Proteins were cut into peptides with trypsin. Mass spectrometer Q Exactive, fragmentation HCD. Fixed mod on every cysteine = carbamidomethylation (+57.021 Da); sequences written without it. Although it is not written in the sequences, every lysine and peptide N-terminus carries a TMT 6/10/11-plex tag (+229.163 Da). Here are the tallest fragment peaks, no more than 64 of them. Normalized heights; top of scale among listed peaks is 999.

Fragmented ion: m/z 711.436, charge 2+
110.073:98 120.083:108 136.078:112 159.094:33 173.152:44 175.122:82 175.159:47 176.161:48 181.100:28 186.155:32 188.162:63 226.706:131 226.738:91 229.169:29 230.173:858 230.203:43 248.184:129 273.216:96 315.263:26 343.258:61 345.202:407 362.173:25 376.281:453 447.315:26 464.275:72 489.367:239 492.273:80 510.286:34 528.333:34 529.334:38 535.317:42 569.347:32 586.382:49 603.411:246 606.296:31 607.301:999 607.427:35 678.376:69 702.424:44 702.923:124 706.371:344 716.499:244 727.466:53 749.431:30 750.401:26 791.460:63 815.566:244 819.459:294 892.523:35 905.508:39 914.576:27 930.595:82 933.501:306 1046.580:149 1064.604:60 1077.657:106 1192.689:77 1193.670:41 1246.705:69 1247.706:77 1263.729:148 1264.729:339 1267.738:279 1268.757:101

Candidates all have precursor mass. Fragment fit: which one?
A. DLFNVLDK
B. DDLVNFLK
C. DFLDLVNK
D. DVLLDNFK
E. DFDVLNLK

E, sequence DFDVLNLK. Match counts for b and y ions: 4 for A, 6 for B, 6 for C, 4 for D and 14 for E.

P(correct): 99%
Labelled peaks:
mz,ion
120.083,imm F
230.173,tag ion
345.202,b1
362.173,internal FDV
376.281,y1
464.275,a2
489.367,y2
492.273,b2
586.382,y3-NH3
603.411,y3
607.301,b3
678.376,a4
702.424,precursor-H2O(2+)
702.923,precursor-NH3(2+)
706.371,b4
716.499,y4
791.460,a5
815.566,y5
819.459,b5
905.508,a6
930.595,y6
933.501,b6
1046.580,b7
1077.657,y7